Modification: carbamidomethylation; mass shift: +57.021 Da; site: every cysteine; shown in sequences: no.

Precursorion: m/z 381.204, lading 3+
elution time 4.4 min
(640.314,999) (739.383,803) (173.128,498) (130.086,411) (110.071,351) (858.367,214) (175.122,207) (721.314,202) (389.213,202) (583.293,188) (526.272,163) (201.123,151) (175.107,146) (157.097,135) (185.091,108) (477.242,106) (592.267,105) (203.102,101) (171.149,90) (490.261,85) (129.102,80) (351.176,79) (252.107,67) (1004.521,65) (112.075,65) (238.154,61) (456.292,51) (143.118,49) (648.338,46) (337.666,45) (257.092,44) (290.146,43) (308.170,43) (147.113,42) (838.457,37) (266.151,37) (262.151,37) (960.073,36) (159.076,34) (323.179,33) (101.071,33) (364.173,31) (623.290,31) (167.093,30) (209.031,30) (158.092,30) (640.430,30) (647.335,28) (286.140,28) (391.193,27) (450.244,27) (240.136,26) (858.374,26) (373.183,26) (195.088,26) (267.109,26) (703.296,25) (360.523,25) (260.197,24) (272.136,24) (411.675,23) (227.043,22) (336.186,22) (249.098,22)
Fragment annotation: 290.15 y2 +DR; 389.21 y3 +V; 526.27 y4 +H; 583.29 y5 +G; 640.31 y6 +G; 739.38 y7 +V; 838.46 y8 +V; 203.10 b2 +TT; 158.09 y1-NH3; 272.14 y2-H2O; 623.29 y6-NH3; 185.09 b2-H2O; 286.14 b3-H2O; 175.11 a2; 129.10 int(VG-CO); 157.10 int(VG); 167.09 int(GH-CO); 173.13 int(TV-CO); 195.09 int(GH); 201.12 int(TV); 252.11 int(GGH); 351.18 int(VGGH); 110.07 immonium H
Best hit: TTTVVGGHVDR, 99%
Modified residues: none
Formula: C47H80N16O17
Share of listed intensity explained: 63%
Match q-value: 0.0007
Precursor neutral mass: 1140.590 Da

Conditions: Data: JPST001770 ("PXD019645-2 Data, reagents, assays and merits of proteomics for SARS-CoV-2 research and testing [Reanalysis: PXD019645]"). Proteins were subjected to digestion with trypsin. Mass spectrometer used: Orbitrap Fusion Lumos.